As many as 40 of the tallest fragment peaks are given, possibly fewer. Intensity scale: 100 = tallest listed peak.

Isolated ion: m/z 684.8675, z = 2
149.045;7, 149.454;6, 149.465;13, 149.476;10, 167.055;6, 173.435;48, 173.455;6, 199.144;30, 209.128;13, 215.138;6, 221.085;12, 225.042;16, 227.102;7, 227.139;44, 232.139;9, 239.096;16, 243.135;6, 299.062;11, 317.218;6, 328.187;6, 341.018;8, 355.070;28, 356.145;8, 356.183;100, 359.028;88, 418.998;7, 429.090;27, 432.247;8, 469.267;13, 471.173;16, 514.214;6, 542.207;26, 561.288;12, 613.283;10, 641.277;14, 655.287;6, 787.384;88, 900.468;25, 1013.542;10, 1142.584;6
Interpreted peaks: a2 (199.144) | b2-H2O (209.128) | int EI-CO (215.138) | int PE (227.102) | b2 (227.139) | int EI (243.135) | y3 (317.218) | a3 (328.187) | int PEE (356.145) | b3 (356.183) | y4 (432.247) | b4 (469.267) | int PEED (471.173) | int PEEDA (542.207) | y5 (561.288) | int PEEDAV (641.277) | y7 (787.384) | y8 (900.468) | y9 (1013.542) | y10 (1142.584)
Ranked matches:
#1 [Acetyl]-LAEIIPEEDAVK (confidence 85%)
Elemental formula: C61H101N13O22 | Mass error: +1.5 ppm | Explained intensity: 56% | Backbone bonds with an ion: 7 of 11 | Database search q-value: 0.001 | Measured neutral mass: 1367.720 Da | Stretches of unproven order: L1-A2, P6-E7, A10-K12

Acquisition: In terms of species, the sample is from Clostridioides difficile 630. Proteins were cut into peptides with trypsin. Peptides were fragmented with HCD and the spectra were recorded on Orbitrap Fusion.